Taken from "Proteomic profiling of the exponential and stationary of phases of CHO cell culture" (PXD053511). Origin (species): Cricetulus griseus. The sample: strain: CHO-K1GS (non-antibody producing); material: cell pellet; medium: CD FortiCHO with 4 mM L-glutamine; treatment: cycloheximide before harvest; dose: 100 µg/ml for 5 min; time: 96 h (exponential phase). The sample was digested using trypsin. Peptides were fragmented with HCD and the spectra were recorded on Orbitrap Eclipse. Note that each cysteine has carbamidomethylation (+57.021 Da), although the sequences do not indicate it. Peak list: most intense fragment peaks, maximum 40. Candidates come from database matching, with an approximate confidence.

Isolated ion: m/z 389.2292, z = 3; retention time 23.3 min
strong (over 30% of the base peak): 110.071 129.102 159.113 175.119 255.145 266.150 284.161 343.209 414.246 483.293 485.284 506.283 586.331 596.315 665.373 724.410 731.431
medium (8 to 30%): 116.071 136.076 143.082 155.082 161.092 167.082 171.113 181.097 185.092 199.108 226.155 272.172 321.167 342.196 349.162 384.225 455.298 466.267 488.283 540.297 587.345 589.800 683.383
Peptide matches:
1. KAPSVPTAAAPR	near certain, 99%
Monoisotopic mass: 1164.6615 Da
Share of listed intensity explained: 60%
Backbone bonds with an ion: 8 of 11
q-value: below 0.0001
Residues whose order the peaks leave open: K1-S4
Annotation: [(143.082, "internal AA"), (167.082, "internal PS-H2O"), (171.113, "internal PT-CO"), (175.119, "y1"), (181.097, "internal PT-H2O"), (185.092, "internal PS"), (199.108, "internal PT"), (255.145, "y2-NH3"), (266.150, "internal PSV-H2O"), (272.172, "y2"), (284.161, "internal PSV"), (342.196, "y7++"), (343.209, "y3"), (384.225, "b4"), (414.246, "y4"), (455.298, "a5"), (466.267, "b5-NH3"), (483.293, "b5"), (485.284, "y5"), (586.331, "y6"), (665.373, "y7-H2O"), (683.383, "y7")]